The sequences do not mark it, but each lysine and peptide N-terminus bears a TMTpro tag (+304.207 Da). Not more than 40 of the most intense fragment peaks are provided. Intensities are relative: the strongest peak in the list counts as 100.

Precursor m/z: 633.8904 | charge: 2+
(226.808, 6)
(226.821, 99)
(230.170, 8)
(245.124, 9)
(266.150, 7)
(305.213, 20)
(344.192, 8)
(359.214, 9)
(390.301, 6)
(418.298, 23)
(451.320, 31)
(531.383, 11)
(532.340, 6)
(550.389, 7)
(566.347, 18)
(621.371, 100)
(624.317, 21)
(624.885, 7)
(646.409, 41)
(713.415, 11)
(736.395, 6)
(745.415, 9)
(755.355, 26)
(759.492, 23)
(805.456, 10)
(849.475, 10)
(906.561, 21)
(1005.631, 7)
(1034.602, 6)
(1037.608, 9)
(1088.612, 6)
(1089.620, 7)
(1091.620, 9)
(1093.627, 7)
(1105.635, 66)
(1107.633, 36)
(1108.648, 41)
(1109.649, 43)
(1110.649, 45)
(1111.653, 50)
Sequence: LIDLFVSR
Match probability: 0.99
Chemical formula: C53[13C]7H100N12[15N]2O15 | Calculated monoisotopic mass: 1265.7668 Da | Precursor mass error: -0.4 ppm | Share of listed intensity explained: 33% | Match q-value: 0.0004 | Order taken from the database: S7-R8
Assignments:
(226.808, 6) "?"
(226.821, 99) "?"
(230.170, 8) "?"
(245.124, 9) "y2-NH3"
(266.150, 7) "?"
(305.213, 20) "whole tag"
(344.192, 8) "y3-NH3"
(359.214, 9) "?"
(390.301, 6) "a1"
(418.298, 23) "b1"
(451.320, 31) "?"
(531.383, 11) "b2"
(532.340, 6) "?"
(550.389, 7) "?"
(566.347, 18) "?"
(621.371, 100) "y5"
(624.317, 21) "?"
(624.885, 7) "precursor-H2O++"
(646.409, 41) "b3"
(713.415, 11) "?"
(736.395, 6) "y6"
(745.415, 9) "?"
(755.355, 26) "?"
(759.492, 23) "b4"
(805.456, 10) "?"
(849.475, 10) "y7"
(906.561, 21) "b5"
(1005.631, 7) "b6"
(1034.602, 6) "?"
(1037.608, 9) "?"
(1088.612, 6) "?"
(1089.620, 7) "?"
(1091.620, 9) "?"
(1093.627, 7) "?"
(1105.635, 66) "?"
(1107.633, 36) "?"
(1108.648, 41) "?"
(1109.649, 43) "?"
(1110.649, 45) "?"
(1111.653, 50) "?"

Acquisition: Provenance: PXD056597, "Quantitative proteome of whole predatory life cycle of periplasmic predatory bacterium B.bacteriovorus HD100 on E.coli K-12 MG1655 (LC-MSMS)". Organism(s): Bdellovibrio bacteriovorus HD100. Experimental condition: strain: HD100 and K-12 MG1655; material: cell pellet; genotype: wild type; medium: Ca/HEPES buffer. Digestion protease: trypsin. The instrument in this experiment was Orbitrap Fusion Lumos.